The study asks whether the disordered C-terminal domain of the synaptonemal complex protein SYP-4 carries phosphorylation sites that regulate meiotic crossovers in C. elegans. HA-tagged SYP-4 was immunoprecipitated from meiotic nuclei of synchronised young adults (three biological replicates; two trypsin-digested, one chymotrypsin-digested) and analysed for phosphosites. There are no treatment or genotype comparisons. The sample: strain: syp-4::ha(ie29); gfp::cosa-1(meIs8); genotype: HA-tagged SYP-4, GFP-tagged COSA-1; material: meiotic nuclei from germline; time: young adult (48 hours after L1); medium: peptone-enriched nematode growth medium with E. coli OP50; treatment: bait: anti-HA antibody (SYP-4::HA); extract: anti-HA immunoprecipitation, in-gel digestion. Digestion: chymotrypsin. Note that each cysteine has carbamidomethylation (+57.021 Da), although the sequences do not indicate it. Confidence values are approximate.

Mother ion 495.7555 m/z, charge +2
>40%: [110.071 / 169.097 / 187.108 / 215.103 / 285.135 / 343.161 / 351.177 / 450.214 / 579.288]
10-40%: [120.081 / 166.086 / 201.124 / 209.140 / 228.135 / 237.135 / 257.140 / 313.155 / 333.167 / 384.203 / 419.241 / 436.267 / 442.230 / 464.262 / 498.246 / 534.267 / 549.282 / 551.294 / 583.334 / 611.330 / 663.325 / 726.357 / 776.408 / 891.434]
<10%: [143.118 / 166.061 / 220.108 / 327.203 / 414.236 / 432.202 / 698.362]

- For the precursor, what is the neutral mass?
  989.496 Da, which is the difference m/z − 1.00728 multiplied by 2.

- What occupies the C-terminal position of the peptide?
  It is phenylalanine (F).

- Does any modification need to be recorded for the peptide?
  No reportable modification.

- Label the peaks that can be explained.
  166.086 y1, 313.155 y2, 450.214 y3, 549.282 y4, 663.325 y5, 776.408 y6, 891.434 y7, 215.103 b2, 442.230 b4, 432.202 y3-H2O, 187.108 a2, 414.236 a4, 209.140 internal-VH-CO, 228.135 internal-LN, 237.135 internal-VH, 257.140 internal-HF-CO, 285.135 internal-HF, 327.203 internal-LNV, 343.161 internal-DLN, 351.177 internal-NVH, 384.203 internal-VHF, 464.262 internal-LNVH, 498.246 internal-NVHF, 110.071 Imm-H, 120.081 Imm-F

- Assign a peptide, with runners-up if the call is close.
  VDLNVHFF (99%)

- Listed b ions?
  b2 and b4.

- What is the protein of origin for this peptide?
  Isocitrate dehydrogenase [NADP] (idh-1, H9G2T4), residues 59 to 66.

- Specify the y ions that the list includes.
  y1, y2, y3, y4, y5, y6 and y7.

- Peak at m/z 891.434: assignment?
  The signal at m/z 891.434 corresponds to y7, namely the last 7 residues (DLNVHFF), charge 1+.